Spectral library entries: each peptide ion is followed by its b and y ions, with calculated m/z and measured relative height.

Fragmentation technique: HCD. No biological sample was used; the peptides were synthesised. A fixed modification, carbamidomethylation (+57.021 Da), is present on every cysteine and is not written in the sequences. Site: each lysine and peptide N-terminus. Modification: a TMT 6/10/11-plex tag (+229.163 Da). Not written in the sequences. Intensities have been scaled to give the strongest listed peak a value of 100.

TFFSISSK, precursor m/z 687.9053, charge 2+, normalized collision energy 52
331.218(100) b1
376.276(20) y1
463.308(15) y2
478.286(54) b2
550.340(20) y3
625.355(30) b3
663.424(4) y4
712.387(19) b4
750.456(3) y5
825.471(1) b5
897.524(2) y6

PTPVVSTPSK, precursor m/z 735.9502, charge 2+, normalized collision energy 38
327.223(3) b1
376.276(31) y1
428.271(78) b2
463.308(6) y2
525.323(2) b3
560.361(100) y3
624.392(34) b4
661.408(25) y4
723.460(26) b5
748.440(45) y5
810.492(17) b6
847.509(23) y6
911.540(15) b7
946.577(4) y7
1043.630(40) y8
1095.625(2) b9
1144.677(3) y9

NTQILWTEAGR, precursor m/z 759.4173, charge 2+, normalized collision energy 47
175.119(66) y1
232.140(13) y2
303.178(56) y3
344.213(62) b1
432.220(10) y4
445.261(48) b2
533.268(8) y5
573.319(100) b3
686.403(37) b4
719.347(5) y6
799.488(13) b5
832.431(4) y7
945.515(2) y8